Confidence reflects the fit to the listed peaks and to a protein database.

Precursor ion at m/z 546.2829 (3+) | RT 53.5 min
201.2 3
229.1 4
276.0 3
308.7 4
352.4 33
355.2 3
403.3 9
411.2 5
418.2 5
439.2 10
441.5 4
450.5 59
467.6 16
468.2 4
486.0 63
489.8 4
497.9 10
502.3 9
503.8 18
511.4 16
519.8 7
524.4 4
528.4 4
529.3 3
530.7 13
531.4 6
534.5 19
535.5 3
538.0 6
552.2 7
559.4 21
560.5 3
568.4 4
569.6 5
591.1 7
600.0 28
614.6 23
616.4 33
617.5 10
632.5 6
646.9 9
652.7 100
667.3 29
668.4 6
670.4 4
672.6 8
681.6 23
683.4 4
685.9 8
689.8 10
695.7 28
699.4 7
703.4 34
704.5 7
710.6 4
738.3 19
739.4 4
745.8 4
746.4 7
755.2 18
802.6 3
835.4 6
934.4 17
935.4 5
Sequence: GAFYLDAPVSGGVNAAK (confidence 99%)
PTMs: none
Chemical formula: C74H113N19O23
Backbone bonds with an ion: 12 of 16
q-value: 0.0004
Neutral mass: 1635.827 Da
Residues the ladder does not order: G1-A2, N14-K17
Interpreted peaks:
486.0,y11++
450.5,y10++
703.4,y8
616.4,y7
352.4,y8++
667.3,b6
600.0,y13++
681.6,y14++
559.4,y6
738.3,b7
755.2,y15++
934.4,b9
511.4,b10++
467.6,b9++
530.7,b11-H2O++
439.2,b4
617.5,y7 iso1
502.3,y5
403.3,y4
552.2,b5
704.5,y8 iso1
835.4,b8
668.4,b6 iso1
418.2,b8++
935.4,b9 iso1
739.4,b7 iso1
568.4,b12++
802.6,y9
276.0,b3
560.5,y6 iso1
201.2,y2-NH3

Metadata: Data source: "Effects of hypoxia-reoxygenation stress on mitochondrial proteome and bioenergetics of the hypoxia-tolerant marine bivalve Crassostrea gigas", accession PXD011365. The sample comes from Magallana gigas. The sample: material: gill mitochondria. The protease used was trypsin. Fragmentation technique: CID. Fragments were measured at unit resolution, so match them within 0.5 m/z.